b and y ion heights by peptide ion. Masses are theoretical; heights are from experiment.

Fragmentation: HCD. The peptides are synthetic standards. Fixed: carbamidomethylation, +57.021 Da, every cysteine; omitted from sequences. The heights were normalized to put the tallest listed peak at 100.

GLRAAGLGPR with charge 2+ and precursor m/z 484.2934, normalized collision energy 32
175.119(50.00) y_1
499.299(50.00) y_5
570.336(50.00) y_6
639.394(50.00) b_7
641.373(100.00) y_7
696.415(100.00) b_8

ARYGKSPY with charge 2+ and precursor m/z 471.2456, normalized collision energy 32
182.081(4.00) y_1
228.146(6.00) b_2
279.134(100.00) y_2
332.182(7.00) b_6²⁺
366.166(10.00) y_3
380.709(14.00) b_7²⁺
391.209(3.00) b_3
448.230(10.00) b_4
576.325(52.00) b_5
663.357(33.01) b_6

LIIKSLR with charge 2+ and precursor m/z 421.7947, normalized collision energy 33
175.119(17.00) y_1
227.175(18.99) b_2
252.169(3.00) y_4²⁺
288.203(2.00) y_2
308.711(11.00) y_5²⁺
365.253(10.00) y_6²⁺
375.235(22.00) y_3
503.330(50.00) y_4
616.414(100.00) y_5
729.498(11.00) y_6

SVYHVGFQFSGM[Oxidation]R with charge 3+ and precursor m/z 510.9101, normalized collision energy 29
175.119(6.00) y_1
187.108(41.99) b_2
233.608(11.00) y_4²⁺
307.142(16.00) y_5²⁺
322.154(8.00) y_2
371.171(3.00) y_6²⁺
379.176(43.99) y_3
395.698(5.00) b_7²⁺
459.727(13.00) b_8²⁺
466.208(100.00) y_4
487.230(15.00) b_4
533.261(3.00) b_9²⁺
586.298(14.00) b_5
591.280(10.00) y_10²⁺
605.288(2.00) b_11²⁺
613.276(85.01) y_5
643.320(22.00) b_6
672.811(37.99) y_11²⁺
722.346(2.00) y_12²⁺
741.335(6.00) y_6
790.388(29.00) b_7
888.403(1.00) y_7
918.447(28.00) b_8
945.425(8.00) y_8
1044.493(9.00) y_9
1065.515(2.00) b_9

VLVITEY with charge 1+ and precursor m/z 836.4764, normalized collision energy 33
182.081(4.00) y_1
213.160(100.00) b_2
311.124(6.00) y_2
312.228(79.98) b_3
412.171(9.00) y_3
425.312(5.00) b_4
525.255(4.00) y_4
526.360(3.00) b_5
655.403(3.00) b_6